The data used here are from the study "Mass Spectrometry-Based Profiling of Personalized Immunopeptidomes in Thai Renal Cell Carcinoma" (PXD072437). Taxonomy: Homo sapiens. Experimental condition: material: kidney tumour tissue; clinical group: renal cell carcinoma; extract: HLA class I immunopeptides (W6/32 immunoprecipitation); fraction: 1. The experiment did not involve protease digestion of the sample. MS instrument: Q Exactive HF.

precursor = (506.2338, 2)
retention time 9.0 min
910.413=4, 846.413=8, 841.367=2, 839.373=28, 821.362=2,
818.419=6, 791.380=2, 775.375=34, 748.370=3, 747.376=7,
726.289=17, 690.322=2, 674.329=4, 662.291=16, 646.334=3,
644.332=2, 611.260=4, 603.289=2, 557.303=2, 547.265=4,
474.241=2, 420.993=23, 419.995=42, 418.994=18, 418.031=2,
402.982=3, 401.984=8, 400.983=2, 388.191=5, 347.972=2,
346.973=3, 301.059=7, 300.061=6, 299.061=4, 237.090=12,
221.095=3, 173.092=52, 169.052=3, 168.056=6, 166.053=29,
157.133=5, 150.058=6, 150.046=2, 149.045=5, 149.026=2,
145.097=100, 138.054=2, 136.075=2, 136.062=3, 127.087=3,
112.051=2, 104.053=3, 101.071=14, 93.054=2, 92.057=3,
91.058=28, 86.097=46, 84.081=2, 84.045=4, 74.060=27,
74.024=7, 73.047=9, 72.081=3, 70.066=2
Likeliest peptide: TAIDRSMAM(ox) (firm, 99%)
Modifications: oxidation on M9
Precursor mass error: +0.5 ppm
Share of listed intensity explained: 61%
Backbone bonds with an ion: 8 of 8
From protein: Low-density lipoprotein receptor-related protein 2 (LRP2, P98164)
Protein's organism: Homo sapiens
Measured neutral mass: 1010.453 Da
Order taken from the database: none
Interpreted peaks: 166.053 (y1), 237.090 (y2), 611.260 (y5), 726.289 (y6), 839.373 (y7), 910.413 (y8), 173.092 (b2), 557.303 (b5), 644.332 (b6), 775.375 (b7), 388.191 (b7^2+), 846.413 (b8), 547.265 (y5-CH4SO), 662.291 (y6-CH4SO), 821.362 (y7-H2O), 74.060 (a1), 145.097 (a2), 747.376 (a7), 818.419 (a8), 86.097 (imm. L/I), 104.053 (imm. M)